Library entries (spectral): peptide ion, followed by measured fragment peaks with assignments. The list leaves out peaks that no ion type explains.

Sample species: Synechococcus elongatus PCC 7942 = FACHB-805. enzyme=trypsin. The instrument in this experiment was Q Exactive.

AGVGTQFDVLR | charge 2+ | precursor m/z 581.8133
101.071: 28% "a2"
120.081: 22% "immonium F"
129.066: 28% "b2"
129.102: 51% "GV-CO internal"
131.081: 8% "GT-CO internal"
141.066: 16% "GT-H2O internal"
157.097: 18% "GV internal"
158.092: 15% "y1-NH3"
159.076: 13% "GT internal"
175.119: 58% "y1"
210.124: 5% "b3-H2O"
212.103: 11% "TQ-H2O internal"
213.159: 4% "VL internal"
214.118: 7% "GVG internal"
228.134: 10% "b3"
230.113: 10% "TQ internal"
257.160: 6% "a4"
263.103: 4% "FD internal"
269.124: 22% "GTQ-H2O internal"
271.176: 11% "y2-NH3"
285.156: 5% "b4"
287.135: 9% "GTQ internal"
288.203: 19% "y2"
362.170: 6% "FDV internal"
368.193: 7% "b5-H2O"
380.211: 9% "y6-H2O^2"
387.271: 47% "y3"
459.245: 17% "y8-H2O^2"
502.298: 30% "y4"
649.366: 62% "y5"
759.413: 6% "y6-H2O"
760.398: 17% "y6-NH3"
777.424: 35% "y6"
878.472: 25% "y7"
917.482: 21% "y8-H2O"
935.493: 100% "y8"
1034.562: 4% "y9"
Reliability: 99%

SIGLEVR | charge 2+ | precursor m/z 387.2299
112.087: 2% "immonium R-NH3"
143.118: 8% "IG-CO internal"
157.108: 1% "y1-H2O"
158.092: 5% "y1-NH3"
171.113: 4% "IG internal"
173.128: 100% "a2"
175.119: 33% "y1"
201.123: 11% "b2"
229.118: 2% "EV internal"
258.145: 5% "b3"
284.197: 2% "IGL internal"
403.230: 9% "y3"
516.313: 5% "y4"
556.307: 2% "y5-NH3"
573.335: 55% "y5"
Reliability: 95%